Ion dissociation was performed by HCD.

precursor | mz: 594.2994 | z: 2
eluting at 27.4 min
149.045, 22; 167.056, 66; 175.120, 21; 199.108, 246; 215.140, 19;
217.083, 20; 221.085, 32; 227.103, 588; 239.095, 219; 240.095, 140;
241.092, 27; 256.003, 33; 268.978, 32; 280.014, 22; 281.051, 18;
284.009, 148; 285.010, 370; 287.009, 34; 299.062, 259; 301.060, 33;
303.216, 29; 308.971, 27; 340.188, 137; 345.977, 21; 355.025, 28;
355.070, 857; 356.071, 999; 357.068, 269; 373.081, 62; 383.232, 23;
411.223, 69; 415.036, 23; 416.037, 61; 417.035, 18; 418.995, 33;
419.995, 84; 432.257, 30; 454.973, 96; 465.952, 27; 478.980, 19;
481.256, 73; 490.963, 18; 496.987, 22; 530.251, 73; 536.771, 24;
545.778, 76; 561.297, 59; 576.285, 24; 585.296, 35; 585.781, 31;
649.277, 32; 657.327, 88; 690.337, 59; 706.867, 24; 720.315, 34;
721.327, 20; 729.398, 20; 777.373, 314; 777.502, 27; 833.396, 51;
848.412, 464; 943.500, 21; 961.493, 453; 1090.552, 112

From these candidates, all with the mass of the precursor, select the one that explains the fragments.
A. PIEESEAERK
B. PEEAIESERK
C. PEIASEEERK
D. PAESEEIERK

Candidate C: PEIASEEERK. Count of matched b and y ions: 6 for A, 7 for B, 13 for C and 4 for D.

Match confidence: confident, 99%
Labelled peaks:
303.216	y2
432.257	y3
561.297	y4
690.337	y5
777.373	y6
848.412	y7
961.493	y8
481.256	y8^2+
1090.552	y9
545.778	y9^2+
227.103	b2
340.188	b3
411.223	b4
943.500	y8-H2O
536.771	y9-H2O^2+
199.108	a2
383.232	a4
585.296	p-H2O^2+
585.781	p-NH3^2+